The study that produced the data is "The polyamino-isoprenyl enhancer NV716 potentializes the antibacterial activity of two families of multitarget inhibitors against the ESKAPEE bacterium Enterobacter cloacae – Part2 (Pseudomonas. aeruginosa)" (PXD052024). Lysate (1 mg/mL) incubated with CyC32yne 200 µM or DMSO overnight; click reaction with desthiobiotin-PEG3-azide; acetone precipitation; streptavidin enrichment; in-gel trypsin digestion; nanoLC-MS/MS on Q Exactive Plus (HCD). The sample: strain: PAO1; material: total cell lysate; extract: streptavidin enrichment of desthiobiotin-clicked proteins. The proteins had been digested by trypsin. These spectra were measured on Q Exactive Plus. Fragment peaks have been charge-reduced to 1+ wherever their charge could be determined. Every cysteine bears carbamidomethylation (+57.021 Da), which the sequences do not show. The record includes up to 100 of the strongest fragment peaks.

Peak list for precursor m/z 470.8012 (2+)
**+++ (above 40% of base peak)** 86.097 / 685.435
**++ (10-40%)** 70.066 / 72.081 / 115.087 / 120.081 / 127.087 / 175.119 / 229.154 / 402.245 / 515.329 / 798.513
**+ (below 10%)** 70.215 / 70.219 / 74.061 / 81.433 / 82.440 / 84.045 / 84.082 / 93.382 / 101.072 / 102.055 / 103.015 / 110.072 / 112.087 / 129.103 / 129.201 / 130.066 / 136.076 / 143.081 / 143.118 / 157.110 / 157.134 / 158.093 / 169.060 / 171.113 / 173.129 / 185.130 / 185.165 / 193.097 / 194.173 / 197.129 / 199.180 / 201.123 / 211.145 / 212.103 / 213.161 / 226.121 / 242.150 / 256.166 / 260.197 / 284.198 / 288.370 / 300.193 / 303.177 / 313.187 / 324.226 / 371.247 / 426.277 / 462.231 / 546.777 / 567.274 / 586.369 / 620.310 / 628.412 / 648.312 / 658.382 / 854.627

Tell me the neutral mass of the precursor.
939.588 Da. Working: subtract the proton mass 1.00728 from the m/z, then multiply by 2.

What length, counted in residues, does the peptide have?
It contains 9 residues.

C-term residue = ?
R = arginine.

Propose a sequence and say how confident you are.
AALGIIVQR
How sure: 99%

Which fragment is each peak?
72.081: imm. V, 84.045: imm. Q-NH3, 86.097: imm. L/I, 101.072: imm. Q, 112.087: imm. R-NH3, 115.087: a2, 143.081: b2, 143.118: int(LG-CO), 157.134: int(AL-CO), 158.093: y1-NH3, 171.113: int(LG), 175.119: y1, 185.130: int(AL), 185.165: int(IV-CO), 213.161: int(IV), 242.150: int(ALG), 256.166: b3, 284.198: int(LGI), 303.177: y2, 313.187: b4, 402.245: y3, 515.329: y4, 628.412: y5, 685.435: y6, 798.513: y7